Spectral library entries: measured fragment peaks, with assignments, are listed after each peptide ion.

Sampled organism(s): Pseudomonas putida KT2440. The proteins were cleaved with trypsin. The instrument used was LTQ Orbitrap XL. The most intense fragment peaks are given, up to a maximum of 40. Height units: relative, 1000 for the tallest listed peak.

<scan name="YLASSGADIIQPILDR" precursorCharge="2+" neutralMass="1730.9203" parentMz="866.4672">
<mz>129.102 136.075 175.119 185.165 210.024 249.159 277.155 348.190 398.241 597.339 613.367 738.361 741.422 849.427 854.510 967.579 1017.052 1059.557 1082.625 1210.686 1211.660 1297.703 1384.743 1385.728 1455.788</mz>
<RelativeIntensity>443 500 512 70 160 1000 794 154 183 157 986 729 311 77 680 165 171 78 312 502 68 429 461 78 514</RelativeIntensity>
<label>"" "Imm-Y" "y1" "" "" "a2" "b2" "b3" "" "y11-NH3 2+" "y5" "" "y6" "" "y7" "y8" "" "" "y9" "y11" "" "y12" "y13" "" "y14"</label>
</scan>
Confidence: secure, 99%